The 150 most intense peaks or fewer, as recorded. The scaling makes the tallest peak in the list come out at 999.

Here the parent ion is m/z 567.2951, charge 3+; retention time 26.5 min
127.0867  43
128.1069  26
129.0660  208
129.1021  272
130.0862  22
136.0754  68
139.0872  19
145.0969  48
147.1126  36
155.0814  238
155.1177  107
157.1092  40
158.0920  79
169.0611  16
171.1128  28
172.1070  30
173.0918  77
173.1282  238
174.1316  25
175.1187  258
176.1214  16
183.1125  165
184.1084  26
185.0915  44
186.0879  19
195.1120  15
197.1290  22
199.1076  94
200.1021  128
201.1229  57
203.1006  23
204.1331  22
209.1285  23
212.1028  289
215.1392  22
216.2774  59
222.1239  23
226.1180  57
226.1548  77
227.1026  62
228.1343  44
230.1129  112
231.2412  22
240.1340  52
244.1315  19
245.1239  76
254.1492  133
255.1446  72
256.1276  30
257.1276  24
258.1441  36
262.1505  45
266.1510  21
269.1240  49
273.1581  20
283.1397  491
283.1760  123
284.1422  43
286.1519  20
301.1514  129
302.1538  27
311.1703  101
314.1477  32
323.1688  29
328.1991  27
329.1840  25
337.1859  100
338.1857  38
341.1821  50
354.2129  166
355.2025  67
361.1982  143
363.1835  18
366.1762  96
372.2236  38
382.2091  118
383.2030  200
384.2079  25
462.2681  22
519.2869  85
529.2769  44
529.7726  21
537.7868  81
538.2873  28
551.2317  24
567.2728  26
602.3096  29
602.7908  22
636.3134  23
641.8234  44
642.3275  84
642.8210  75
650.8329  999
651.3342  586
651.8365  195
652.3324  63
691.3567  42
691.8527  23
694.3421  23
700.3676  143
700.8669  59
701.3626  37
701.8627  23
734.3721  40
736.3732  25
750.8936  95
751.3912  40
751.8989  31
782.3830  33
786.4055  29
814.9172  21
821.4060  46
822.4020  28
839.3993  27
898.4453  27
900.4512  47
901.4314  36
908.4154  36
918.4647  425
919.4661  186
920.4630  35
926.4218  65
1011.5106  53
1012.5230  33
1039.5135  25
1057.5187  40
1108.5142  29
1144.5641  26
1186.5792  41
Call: AGATVPERPSSQGSISR (prob. 99%)
Modifications: none
Formula: C69H118N24O26
Theoretical neutral mass: 1698.8649 Da
Mass error: -0.8 ppm
Matched intensity: 70%
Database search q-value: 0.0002
Residues whose order the peaks leave open: S11-Q12, S14-I15
Matched peaks: 129.0660 b2, 145.0969 internal AT-CO, 155.0814 internal AT-H2O, 157.1092 y1-H2O, 158.0920 y1-NH3, 172.1070 a3, 173.0918 internal AT, 173.1282 internal TV-CO, 174.1316 internal TV-CO 13C, 175.1187 y1, 176.1214 y1 13C, 183.1125 internal TV-H2O, 185.0915 internal PS, 186.0879 internal QG, 197.1290 internal VP, 199.1076 internal PE-CO, 200.1021 b3, 201.1229 internal TV, 212.1028 internal GAT-H2O, 227.1026 internal PE, 230.1129 internal GAT, 240.1340 internal GSI-H2O, 245.1239 y2-NH3, 258.1441 internal GSI, 262.1505 y2, 283.1397 b4-H2O, 284.1422 b4-H2O 13C, 286.1519 internal ER, 301.1514 b4, 302.1538 b4 13C, 329.1840 internal GATV, 382.2091 b5-H2O, 383.2030 b8-NH3^2, 462.2681 y4, 519.2869 y5, 529.2769 y10-NH3^2, 537.7868 y10^2, 538.2873 y10^2 13C, 602.3096 y11^2, 641.8234 y12-H2O^2, 642.3275 y12-NH3^2, 650.8329 y12^2, 651.3342 y12^2 13C, 651.8365 y12^2 13C2, 652.3324 y12^2 13C3, 691.3567 y13-H2O^2, 691.8527 y13-H2O^2 13C, 700.3676 y13^2, 700.8669 y13^2 13C, 701.3626 y13^2 13C2, 701.8627 y13^2 13C3, 734.3721 y7, 750.8936 y14^2, 751.3912 y14^2 13C, 751.8989 y14^2 13C2, 786.4055 y15^2, 814.9172 y16^2, 821.4060 y8, 822.4020 y8 13C, 900.4512 y9-H2O, 901.4314 y9-NH3, 918.4647 y9, 919.4661 y9 13C, 920.4630 y9 13C2, 1057.5187 y10-NH3, 1186.5792 y11-NH3

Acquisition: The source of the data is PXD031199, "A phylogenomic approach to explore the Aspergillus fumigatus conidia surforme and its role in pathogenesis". The sample: material: conidial surface peptides (trypsin shaving); medium: potato dextrose agar. Proteins were subjected to digestion with trypsin. The experiment used Q Exactive HF as its mass spectrometer.